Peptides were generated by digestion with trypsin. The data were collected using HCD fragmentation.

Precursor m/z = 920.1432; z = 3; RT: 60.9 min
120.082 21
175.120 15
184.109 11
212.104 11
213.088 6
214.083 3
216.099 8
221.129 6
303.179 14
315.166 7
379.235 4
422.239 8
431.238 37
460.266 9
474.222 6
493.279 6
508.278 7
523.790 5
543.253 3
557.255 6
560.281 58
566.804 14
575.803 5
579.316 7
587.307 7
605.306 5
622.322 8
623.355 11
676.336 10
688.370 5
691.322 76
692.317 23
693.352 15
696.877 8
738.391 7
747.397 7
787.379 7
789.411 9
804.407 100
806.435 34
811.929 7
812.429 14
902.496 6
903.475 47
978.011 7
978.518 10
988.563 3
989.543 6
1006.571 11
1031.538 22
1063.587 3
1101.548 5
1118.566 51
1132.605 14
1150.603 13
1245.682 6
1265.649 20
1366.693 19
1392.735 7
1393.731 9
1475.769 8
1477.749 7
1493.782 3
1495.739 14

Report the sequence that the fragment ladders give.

The 3+ precursor at m/z 920.1432 corresponds to a neutral mass of 2757.408 Da.

In the y series, reading runs from the C-terminus and begins at water plus a proton (19.018):
y1 175.120: +156.102 = R
y2 303.179: +128.059 = Q
y3 431.238: +128.059 = Q
y4 560.281: +129.043 = E
y5 691.322: +131.041 = M
y6 804.407: +113.085 = L/I
y7 903.475: +99.068 = V
y8 1031.538: +128.063 = Q
y9 1118.566: +87.028 = S
y10 1265.649: +147.083 = F
y11 1366.693: +101.044 = T
y12 1495.739: +129.046 = E
What is left from the last y ion to MH+: 1262.68 = a stretch of undetermined residues

b series from the N-terminal end, starting value H+ (1.007):
b2 212.104: +211.097 = a mass that would fit N + P
b4 422.239: +210.135 = a mass that would fit L/I + P
b5 493.279: +71.040 = A
b6 622.322: +129.043 = E
b7 693.352: +71.030 = A
b8 806.435: +113.083 = L/I
b 1063.587: +257.152 = a mass that would fit E + K, or R + T
b 1150.603: +87.016 = S
b 1392.735: +242.132 = a mass that would fit E + L/I, or K + N
b 1493.782: +101.047 = T

b 1150.603 plus y 1495.739 differs from the neutral mass plus two protons by 113.08 = L/I

Combined: <gap 211.097><gap 210.135>AEAL<gap 257.152>SLETFSQVLMEQQR. These steps give only the mass of each gap. L is written for L/I.

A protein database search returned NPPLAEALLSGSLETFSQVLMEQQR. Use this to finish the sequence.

Gap 211.097 -> NP (211.096)
Gap 210.135 -> PL (210.137)
Gap 257.152 -> LSG (257.138)
The whole peptide comes to 2757.401 Da, against 2757.408 measured.

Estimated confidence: 99%
Annotated peaks: y(1) at 175.120; y(2) at 303.179; y(3) at 431.238; y(4) at 560.281; y(5) at 691.322; y(6) at 804.407; y(7) at 903.475; y(8) at 1031.538; y(9) at 1118.566; y(10) at 1265.649; y(11) at 1366.693; y(12) at 1495.739; b(2) at 212.104; b(4) at 422.239; b(5) at 493.279; b(6) at 622.322; b(7) at 693.352; b(8) at 806.435; b(10) at 1006.571; b(11) at 1063.587; b(12) at 1150.603; b(14) at 1392.735; b(15) at 1493.782; y(4)-NH3 at 543.253; y(6)-NH3 at 787.379; y(9)-NH3 at 1101.548; b(7)-NH3 at 676.336; b(8)-NH3 at 789.411; b(9)-NH3 at 902.496; b(10)-H2O at 988.563; b(10)-NH3 at 989.543; b(12)-H2O at 1132.605; b(13)-H2O at 1245.682; b(15)-H2O at 1475.769; a(2) at 184.109; internal-SQ at 216.099; internal-SQV at 315.166; internal-PPLA at 379.235; internal-PPLAE at 508.278; internal-PPLAEA at 579.316; F immonium at 120.082; b(14) M+1 at 1393.731